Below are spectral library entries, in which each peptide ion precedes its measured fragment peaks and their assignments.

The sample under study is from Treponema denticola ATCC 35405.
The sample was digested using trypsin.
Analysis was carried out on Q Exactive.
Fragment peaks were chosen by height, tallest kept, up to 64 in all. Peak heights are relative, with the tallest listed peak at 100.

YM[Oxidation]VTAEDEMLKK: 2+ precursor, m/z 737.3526
• 129.102 — 36 = y1-H2O
• 130.086 — 5 = y1-NH3
• 136.040 — 2
• 136.076 — 57 = imm. Y
• 147.113 — 8 = y1
• 155.118 — 4
• 173.092 — 3 = TA internal
• 173.129 — 2 = VT-CO internal
• 183.113 — 2 = VT-H2O internal
• 201.123 — 4 = VT internal
• 219.114 — 28
• 230.081 — 100
• 242.186 — 7 = LK internal
• 245.077 — 6 = ED internal
• 247.108 — 22 = b2-CH4SO
• 254.150 — 2
• 257.197 — 4 = y2-H2O
• 261.091 — 3 = EM internal
• 275.208 — 15 = y2
• 284.160 — 2
• 294.079 — 6
• 302.137 — 2 = TAE internal
• 311.106 — 49 = b2
• 316.114 — 2 = AED internal
• 318.181 — 3
• 330.148 — 2 = M[Oxidation]VT-H2O internal
• 346.176 — 6 = b3-CH4SO
• 348.156 — 2 = M[Oxidation]VT internal
• 356.109 — 2 = EDE-H2O internal
• 374.119 — 5 = EDE internal
• 376.117 — 7 = DEM internal
• 388.292 — 8 = y3
• 410.175 — 5 = b3
• 417.161 — 4 = TAED internal
• 445.155 — 4 = AEDE internal
• 487.149 — 2
• 489.201 — 3 = DEML internal
• 493.213 — 2 = b4-H2O
• 500.197 — 3
• 505.159 — 2 = EDEM internal
• 516.226 — 2
• 519.332 — 7 = y4
• 528.192 — 4
• 546.203 — 5
• 576.195 — 3
• 601.243 — 2
• 618.238 — 2
• 627.262 — 2
• 630.366 — 2 = y5-H2O
• 645.272 — 4
• 648.375 — 6 = y5
• 659.228 — 4
• 677.245 — 6
• 689.281 — 2
• 758.302 — 2
• 763.406 — 5 = y6
• 772.321 — 2
• 776.312 — 3
• 790.327 — 3
• 892.445 — 6 = y7
• 963.480 — 11 = y8
• 1064.530 — 21 = y9
• 1145.587 — 2 = y10-H2O
• 1163.598 — 17 = y10
Posterior probability: 0.99

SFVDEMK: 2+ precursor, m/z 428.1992
• 120.081 — 73 = imm. F
• 127.087 — 5
• 127.123 — 5
• 129.102 — 63 = y1-H2O
• 130.086 — 21 = y1-NH3
• 136.076 — 22
• 143.118 — 7
• 144.081 — 9
• 147.113 — 31 = y1
• 155.082 — 4
• 155.118 — 13
• 157.134 — 5
• 158.092 — 4
• 162.091 — 15
• 167.081 — 7
• 169.097 — 4
• 169.134 — 5
• 173.129 — 7
• 175.119 — 16
• 183.149 — 8
• 185.128 — 5
• 186.087 — 11
• 187.108 — 12
• 187.144 — 15
• 195.076 — 9
• 197.128 — 4
• 199.108 — 5
• 199.144 — 4
• 201.087 — 4
• 201.123 — 12
• 204.135 — 4
• 207.113 — 100 = a2
• 211.144 — 5
• 215.103 — 17
• 215.138 — 5
• 217.081 — 5
• 219.149 — 5
• 235.107 — 11 = b2
• 242.186 — 6
• 245.077 — 11
• 255.145 — 11
• 267.135 — 6
• 272.172 — 5
• 275.207 — 7
• 278.153 — 24 = y2
• 284.161 — 11
• 294.181 — 4
• 299.172 — 6
• 329.193 — 4
• 341.182 — 4
• 344.145 — 20 = VDE internal
• 381.216 — 4
• 389.185 — 12 = y3-H2O
• 407.196 — 5 = y3
• 466.251 — 6
• 472.289 — 6
• 477.271 — 4
• 494.298 — 4
• 522.223 — 11 = y4
• 573.373 — 8
• 621.291 — 17 = y5
• 672.405 — 11
• 725.433 — 5
• 743.441 — 29
Posterior probability: 0.99

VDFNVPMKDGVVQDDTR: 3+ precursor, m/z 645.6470
• 120.081 — 100 = imm. F
• 129.102 — 81
• 130.086 — 13
• 136.076 — 23
• 147.113 — 18
• 153.102 — 17
• 158.092 — 7 = y1-NH3
• 169.097 — 19
• 169.133 — 10
• 175.119 — 24 = y1
• 183.149 — 24
• 186.124 — 11
• 187.108 — 13 = a2
• 197.128 — 11
• 199.181 — 11
• 201.106 — 20
• 201.124 — 7
• 211.144 — 16
• 215.102 — 18 = b2
• 226.118 — 19
• 229.101 — 10
• 234.124 — 8
• 235.107 — 12
• 240.134 — 8
• 260.197 — 8
• 262.118 — 32
• 263.101 — 9
• 272.136 — 29
• 276.167 — 94 = y2
• 294.182 — 8
• 335.187 — 8
• 340.188 — 12
• 369.177 — 8
• 377.145 — 17 = DFN internal
• 391.194 — 15 = y3
• 428.224 — 28
• 441.209 — 9
• 464.760 — 7
• 472.223 — 9 = PMKD internal
• 476.212 — 9 = b4
• 506.220 — 9 = y4
• 513.316 — 10
• 528.256 — 9
• 541.311 — 27
• 566.783 — 14 = y10++
• 600.317 — 7
• 628.313 — 13 = PMKDGV internal
• 634.278 — 22 = y5
• 641.376 — 13
• 669.371 — 63
• 680.830 — 11 = y12++
• 703.398 — 14
• 733.347 — 29 = y6
• 790.390 — 8
• 889.437 — 34 = y8
• 918.445 — 10
• 928.511 — 30
• 980.552 — 9
• 998.506 — 11
• 1004.463 — 30 = y9
• 1008.546 — 9
• 1055.503 — 11
• 1132.558 — 11 = y10
• 1360.652 — 16 = y12
Posterior probability: 0.99

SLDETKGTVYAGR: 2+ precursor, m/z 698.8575
• 128.107 — 2
• 129.102 — 42
• 136.076 — 7 = imm. Y
• 143.082 — 3
• 147.113 — 8
• 158.093 — 7 = y1-NH3
• 173.128 — 77 = a2
• 175.119 — 14 = y1
• 185.092 — 2
• 199.071 — 2
• 199.108 — 3
• 201.123 — 28 = b2
• 212.139 — 5 = TK-H2O internal
• 213.087 — 7 = ET-H2O internal
• 215.114 — 4 = y2-NH3
• 217.082 — 6 = DE-CO internal
• 227.102 — 6
• 229.118 — 5 = LD internal
• 230.113 — 3
• 230.150 — 13 = TK internal
• 231.097 — 3 = ET internal
• 232.140 — 8 = y2
• 240.134 — 5 = GTV-H2O internal
• 244.165 — 2
• 245.077 — 21 = DE internal
• 246.156 — 4
• 258.145 — 4 = GTV internal
• 276.156 — 2
• 286.151 — 5 = y3-NH3
• 303.177 — 9 = y3
• 316.150 — 29 = b3
• 328.113 — 6 = DET-H2O internal
• 346.125 — 9 = DET internal
• 358.160 — 3 = LDE internal
• 373.208 — 29
• 417.196 — 3 = a4
• 426.240 — 7 = y8++
• 445.193 — 5 = b4
• 449.216 — 3 = y4-NH3
• 466.241 — 16 = y4
• 476.765 — 4 = y9++
• 523.275 — 2
• 528.228 — 3 = b5-H2O
• 532.283 — 6 = y10-H2O++
• 565.308 — 13 = y5
• 583.344 — 5
• 598.800 — 6 = y11++
• 655.339 — 3 = y12++
• 666.357 — 16 = y6
• 679.350 — 2
• 681.346 — 2
• 689.854 — 3 = parent-H2O++
• 705.366 — 5 = y7-H2O
• 706.359 — 3
• 723.378 — 100 = y7
• 731.358 — 2 = b7
• 834.448 — 3 = y8-NH3
• 851.473 — 39 = y8
• 952.521 — 30 = y9
• 1063.560 — 4 = y10-H2O
• 1081.563 — 10 = y10
• 1178.578 — 4 = y11-H2O
• 1179.564 — 3 = y11-NH3
• 1196.593 — 22 = y11
Posterior probability: 0.99

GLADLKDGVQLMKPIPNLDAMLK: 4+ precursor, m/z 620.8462
• 120.081 — 11
• 129.102 — 85 = y1-H2O
• 130.086 — 9 = y1-NH3
• 136.076 — 4
• 141.065 — 2
• 143.118 — 100 = a2
• 147.113 — 15 = y1
• 157.134 — 44 = LA-CO internal
• 171.113 — 30 = b2
• 183.149 — 18 = PI-CO internal
• 185.128 — 10 = LA internal
• 187.071 — 4 = AD internal
• 197.128 — 3
• 197.165 — 2
• 201.123 — 8
• 203.084 — 5 = AM internal
• 211.144 — 5 = PI internal
• 212.103 — 11 = PN internal
• 214.154 — 4 = a3
• 217.136 — 4
• 242.149 — 8 = b3
• 242.186 — 7 = y2-H2O
• 260.143 — 8 = MK internal
• 260.196 — 12 = y2
• 272.125 — 2 = DGV internal
• 285.156 — 2 = GVQ internal
• 294.180 — 5
• 300.154 — 7 = LAD internal
• 318.112 — 7 = DAM internal
• 325.187 — 6 = IPN internal
• 339.240 — 5 = KPI internal
• 357.179 — 5 = b4
• 365.216 — 6
• 391.237 — 6 = y3
• 423.187 — 2
• 440.214 — 14 = PNLD internal
• 451.243 — 6 = y8++
• 462.273 — 13 = y4
• 478.304 — 2
• 511.253 — 6 = PNLDA internal
• 513.272 — 5
• 528.277 — 2
• 543.277 — 4
• 566.291 — 3
• 577.302 — 7 = y5
• 632.349 — 4
• 641.364 — 6
• 642.296 — 5 = PNLDAM internal
• 660.345 — 6
• 681.378 — 4
• 690.386 — 5 = y6
• 699.371 — 5
• 755.376 — 4
• 770.399 — 5 = b8
• 772.410 — 4
• 804.427 — 5 = y7
• 827.424 — 2
• 869.471 — 7 = b9
• 884.456 — 6 = y8-NH3
• 901.481 — 33 = y8
• 1014.568 — 2 = y9
• 1055.505 — 2
• 1056.507 — 10
• 1111.621 — 17 = y10
Posterior probability: 0.99

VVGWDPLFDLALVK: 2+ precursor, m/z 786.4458
• 120.081 — 9 = imm. F
• 129.102 — 12 = y1-H2O
• 130.065 — 12
• 130.086 — 7 = y1-NH3
• 132.081 — 12
• 147.113 — 15 = y1
• 159.092 — 46 = imm. W
• 171.149 — 100 = a2
• 173.128 — 6
• 183.149 — 20
• 185.128 — 5
• 187.087 — 7
• 187.108 — 17
• 199.144 — 35 = b2
• 201.123 — 8
• 211.144 — 19
• 215.102 — 10
• 216.113 — 25
• 229.118 — 7
• 233.128 — 5
• 242.077 — 6
• 244.108 — 27
• 246.181 — 10 = y2
• 256.165 — 15 = b3
• 261.123 — 9
• 285.087 — 8
• 298.139 — 20
• 298.210 — 5 = LAL internal
• 300.155 — 8 = DLA internal
• 302.113 — 8
• 316.150 — 8
• 326.170 — 9 = DPL internal
• 358.212 — 9 = PLF internal
• 359.134 — 16 = GWD internal
• 359.265 — 7 = y3
• 376.186 — 7 = LFD internal
• 397.208 — 8
• 408.192 — 9
• 413.240 — 6 = DLAL internal
• 414.248 — 7
• 425.220 — 7
• 430.301 — 13 = y4
• 447.222 — 6 = FDLA internal
• 458.203 — 8 = VGWD internal
• 473.239 — 40 = DPLF internal
• 543.386 — 12 = y5
• 558.332 — 5
• 560.309 — 5
• 586.323 — 12 = PLFDL internal
• 588.267 — 7
• 629.368 — 5
• 657.360 — 22 = PLFDLA internal
• 658.372 — 7
• 685.336 — 12
• 701.350 — 6
• 742.450 — 4
• 770.445 — 13
• 772.384 — 12
• 805.481 — 14 = y7
• 885.472 — 5
• 918.563 — 4 = y8
• 1015.627 — 23 = y9
• 1118.636 — 6
• 1130.648 — 7 = y10
Posterior probability: 0.99